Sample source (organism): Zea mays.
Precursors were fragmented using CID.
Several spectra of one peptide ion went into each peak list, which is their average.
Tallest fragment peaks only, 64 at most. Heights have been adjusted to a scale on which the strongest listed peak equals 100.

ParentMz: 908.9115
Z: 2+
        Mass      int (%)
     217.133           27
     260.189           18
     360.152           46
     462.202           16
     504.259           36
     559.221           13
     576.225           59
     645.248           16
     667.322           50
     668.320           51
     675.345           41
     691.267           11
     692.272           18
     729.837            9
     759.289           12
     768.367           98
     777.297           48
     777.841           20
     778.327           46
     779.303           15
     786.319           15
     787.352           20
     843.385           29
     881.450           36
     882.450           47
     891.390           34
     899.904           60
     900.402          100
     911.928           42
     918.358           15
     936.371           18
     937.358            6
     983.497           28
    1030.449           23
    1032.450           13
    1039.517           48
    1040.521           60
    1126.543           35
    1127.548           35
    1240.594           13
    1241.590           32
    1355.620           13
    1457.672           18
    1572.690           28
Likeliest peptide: MIDTDN[Deamidated]SGTITYDELK
Confidence: firm
Modifications: deamidation on N6 | Chemical formula: C76H121N17O32S | Calculated monoisotopic mass: 1815.8084 Da | Intensity explained: 65% | Backbone bonds with an ion: 11 of 15
Ion assignments:
217.133 → a(2)
260.189 → y(2)
360.152 → b(3)
504.259 → y(4)
576.225 → b(5)
667.322 → y(5)
691.267 → b(6)
768.367 → y(6)
777.841 → y(14)-H2O^2
778.327 → y(14)-NH3^2
843.385 → y(15)^2
881.450 → y(7)
899.904 → prec-H2O^2
900.402 → prec-NH3^2
918.358 → b(9)-H2O
936.371 → b(9)
1039.517 → y(9)
1040.521 → y(9)+i
1126.543 → y(10)
1127.548 → y(10)+i
1241.590 → y(11)
1457.672 → y(13)
1572.690 → y(14)